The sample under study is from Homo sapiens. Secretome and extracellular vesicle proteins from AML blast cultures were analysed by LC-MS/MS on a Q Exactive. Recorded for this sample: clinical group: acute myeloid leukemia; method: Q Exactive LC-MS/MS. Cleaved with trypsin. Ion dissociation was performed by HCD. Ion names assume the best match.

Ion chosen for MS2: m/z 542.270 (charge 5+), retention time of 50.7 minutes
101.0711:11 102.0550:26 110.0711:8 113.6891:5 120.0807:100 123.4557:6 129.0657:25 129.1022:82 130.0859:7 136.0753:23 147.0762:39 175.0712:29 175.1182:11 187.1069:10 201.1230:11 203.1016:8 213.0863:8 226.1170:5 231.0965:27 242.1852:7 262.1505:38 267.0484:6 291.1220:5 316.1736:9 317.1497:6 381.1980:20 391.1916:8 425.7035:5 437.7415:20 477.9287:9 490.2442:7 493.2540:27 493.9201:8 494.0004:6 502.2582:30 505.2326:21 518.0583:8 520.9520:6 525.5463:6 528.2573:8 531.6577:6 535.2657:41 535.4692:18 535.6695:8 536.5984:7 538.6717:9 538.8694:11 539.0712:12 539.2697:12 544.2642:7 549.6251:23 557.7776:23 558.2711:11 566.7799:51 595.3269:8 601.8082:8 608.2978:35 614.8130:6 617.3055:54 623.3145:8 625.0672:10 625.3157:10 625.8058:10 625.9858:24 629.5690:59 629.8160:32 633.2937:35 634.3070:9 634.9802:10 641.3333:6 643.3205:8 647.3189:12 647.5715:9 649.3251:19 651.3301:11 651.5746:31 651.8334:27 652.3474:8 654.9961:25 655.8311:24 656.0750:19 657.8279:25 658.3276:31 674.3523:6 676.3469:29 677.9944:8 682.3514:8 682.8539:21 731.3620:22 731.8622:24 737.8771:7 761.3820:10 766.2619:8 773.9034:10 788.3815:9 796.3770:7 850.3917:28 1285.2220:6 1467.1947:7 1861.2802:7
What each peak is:
175.1182	y1
262.1505	y2
391.1916	y3
505.2326	y4
633.2937	y5
317.1497	y5 2+
761.3820	y6
381.1980	y6 2+
437.7415	y7 2+
502.2582	y8 2+
566.7799	y9 2+
617.3055	y10 2+
731.8622	y12 2+
796.3770	y13 2+
175.0712	b2
788.3815	b7
623.3145	b11 2+
737.8771	b13 2+
493.2540	y8-H2O 2+
557.7776	y9-H2O 2+
558.2711	y9-NH3 2+
608.2978	y10-H2O 2+
641.3333	b6-H2O
614.8130	b11-NH3 2+
147.0762	a2
538.6717	parent-H2O 5+
538.8694	parent-NH3 5+
101.0711	immonium Q
102.0550	immonium E
539.0712	parent-NH3 5+ isotope
539.2697	parent-NH3 5+ 2nd isotope
Possible identities:
* SSENKLETKVETQTEELKQNESR 90%
Mods: none
Elemental formula: C110H187N33O46
Calculated mass: 2706.3308 Da
Intensity explained: 36%
Cleavages seen: 14 of 22
Organism: Homo sapiens